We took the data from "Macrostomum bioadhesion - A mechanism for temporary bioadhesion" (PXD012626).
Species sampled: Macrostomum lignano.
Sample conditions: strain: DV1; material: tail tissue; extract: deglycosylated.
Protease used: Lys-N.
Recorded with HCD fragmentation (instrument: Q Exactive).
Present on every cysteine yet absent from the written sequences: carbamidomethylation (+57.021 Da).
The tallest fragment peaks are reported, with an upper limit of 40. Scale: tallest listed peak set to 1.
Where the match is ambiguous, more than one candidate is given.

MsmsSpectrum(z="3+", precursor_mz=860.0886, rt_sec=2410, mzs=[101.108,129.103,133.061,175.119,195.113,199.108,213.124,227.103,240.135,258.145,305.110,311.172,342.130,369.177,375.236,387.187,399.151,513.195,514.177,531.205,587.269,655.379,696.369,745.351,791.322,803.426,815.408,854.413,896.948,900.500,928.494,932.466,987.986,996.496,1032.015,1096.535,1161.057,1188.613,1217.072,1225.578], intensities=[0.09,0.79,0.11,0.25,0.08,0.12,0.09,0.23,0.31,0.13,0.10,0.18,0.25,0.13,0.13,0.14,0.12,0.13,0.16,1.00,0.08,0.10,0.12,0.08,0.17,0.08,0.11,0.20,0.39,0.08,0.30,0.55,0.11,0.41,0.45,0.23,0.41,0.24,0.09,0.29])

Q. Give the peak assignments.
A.
| m/z | ion |
|---|---|
| 175.119 | y1 |
| 375.236 | y3 |
| 803.426 | y7 |
| 696.369 | y12++ |
| 896.948 | y16++ |
| 932.466 | y17++ |
| 996.496 | y18++ |
| 1032.015 | y19++ |
| 1096.535 | y20++ |
| 1161.057 | y21++ |
| 1225.578 | y22++ |
| 258.145 | b2 |
| 387.187 | b3 |
| 587.269 | b5 |
| 987.986 | y18-NH3++ |
| 1217.072 | y22-NH3++ |
| 240.135 | b2-H2O |
| 369.177 | b3-H2O |
| 101.108 | a1 |
| 854.413 | precursor-NH3+++ |

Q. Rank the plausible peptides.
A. KEEEAQAASNELTSMRGELETVR, confident

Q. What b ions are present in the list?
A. b2, b3 and b5.

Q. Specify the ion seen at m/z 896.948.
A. m/z 896.948 is due to y16++, that is, the last 16 residues (ASNELTSMRGELETVR), charge 2+.

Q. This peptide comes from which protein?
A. Uncharacterized protein (BOX15_Mlig007381g1, A0A267GS16), residues 426 to 448 (not unique: other genes encoding it, 4).

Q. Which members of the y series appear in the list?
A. y1, y3, y7, y12, y16, y17, y18, y19, y20, y21 and y22.